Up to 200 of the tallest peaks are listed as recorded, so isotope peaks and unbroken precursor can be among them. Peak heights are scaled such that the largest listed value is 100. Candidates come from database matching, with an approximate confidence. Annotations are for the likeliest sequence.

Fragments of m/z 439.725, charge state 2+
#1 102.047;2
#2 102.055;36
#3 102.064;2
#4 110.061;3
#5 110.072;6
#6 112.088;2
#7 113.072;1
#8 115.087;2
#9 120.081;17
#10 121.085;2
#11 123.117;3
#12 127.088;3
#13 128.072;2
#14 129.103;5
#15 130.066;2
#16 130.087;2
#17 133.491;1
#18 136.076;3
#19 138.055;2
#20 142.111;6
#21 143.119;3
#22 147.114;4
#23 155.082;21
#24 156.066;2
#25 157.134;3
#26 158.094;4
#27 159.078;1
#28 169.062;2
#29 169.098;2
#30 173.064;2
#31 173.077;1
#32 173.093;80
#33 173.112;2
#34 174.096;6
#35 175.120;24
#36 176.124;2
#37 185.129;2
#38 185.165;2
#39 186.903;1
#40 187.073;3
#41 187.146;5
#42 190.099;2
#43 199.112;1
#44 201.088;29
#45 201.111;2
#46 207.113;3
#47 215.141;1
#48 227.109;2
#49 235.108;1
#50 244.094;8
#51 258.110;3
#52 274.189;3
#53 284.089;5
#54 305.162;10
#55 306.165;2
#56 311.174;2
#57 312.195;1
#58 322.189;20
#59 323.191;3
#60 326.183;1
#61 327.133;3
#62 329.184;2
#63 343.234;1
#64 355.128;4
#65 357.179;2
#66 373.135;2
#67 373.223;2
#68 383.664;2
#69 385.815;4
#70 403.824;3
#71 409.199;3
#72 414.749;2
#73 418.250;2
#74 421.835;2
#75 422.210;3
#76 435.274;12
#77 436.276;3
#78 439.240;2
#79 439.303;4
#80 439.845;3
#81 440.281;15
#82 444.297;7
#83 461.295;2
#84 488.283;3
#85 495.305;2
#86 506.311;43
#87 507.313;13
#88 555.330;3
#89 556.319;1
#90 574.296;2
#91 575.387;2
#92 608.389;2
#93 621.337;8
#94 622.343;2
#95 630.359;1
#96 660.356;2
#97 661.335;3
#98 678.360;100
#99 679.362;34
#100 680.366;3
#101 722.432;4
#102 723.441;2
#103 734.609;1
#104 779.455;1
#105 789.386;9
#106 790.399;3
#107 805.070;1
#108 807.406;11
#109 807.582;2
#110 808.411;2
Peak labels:
immonium E: 102.06
immonium R-NH3: 112.09
immonium F: 120.08
immonium F isotope: 121.09
AI-CO internal: 157.13
y(1)-NH3: 158.09
EG-CO internal: 159.08
EG-H2O internal: 169.06
a(2): 173.09
a(2) isotope: 174.10
y(1): 175.12
y(1) isotope: 176.12
AI internal: 185.13
EG internal: 187.07
b(2): 201.09
GDA internal: 244.09
b(3): 258.11
y(2)-NH3: 305.16
y(2)-NH3 isotope: 306.17
y(5)++: 311.17
y(2): 322.19
y(2) isotope: 323.19
b(4)-H2O: 355.13
GDAI internal: 357.18
b(4): 373.14
y(3)-NH3: 418.25
y(3): 435.27
y(3) isotope: 436.28
y(4): 506.31
y(4) isotope: 507.31
y(5): 621.34
y(5) isotope: 622.34
y(6)-NH3: 661.34
y(6): 678.36
y(6) isotope: 679.36
y(6) 2nd isotope: 680.37
y(7)-H2O: 789.39
y(7): 807.41
y(7) isotope: 808.41
Top hit: AEGDAIFR [very high]
PTMs: none
Chemical formula: C38H59N11O13
Bond coverage: 7 of 7
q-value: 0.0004
Protein: MICOS complex subunit MIC10 (MIC10, Q96VH5)
Cleavage: one end was not made by the enzyme
Order taken from the database: none

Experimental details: This sample is of Saccharomyces cerevisiae origin. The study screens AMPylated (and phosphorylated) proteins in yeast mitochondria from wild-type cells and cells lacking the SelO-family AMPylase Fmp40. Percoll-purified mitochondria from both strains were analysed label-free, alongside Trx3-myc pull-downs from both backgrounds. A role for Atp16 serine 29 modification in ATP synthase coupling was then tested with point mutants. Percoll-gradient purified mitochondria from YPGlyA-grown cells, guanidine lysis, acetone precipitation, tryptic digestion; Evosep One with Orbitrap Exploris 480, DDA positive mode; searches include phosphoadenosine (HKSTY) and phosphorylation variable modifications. Sample conditions: material: mitochondria; genotype: wild type; method: Orbitrap Exploris 480, DDA positive mode. Digested with trypsin. The fragments were produced by HCD.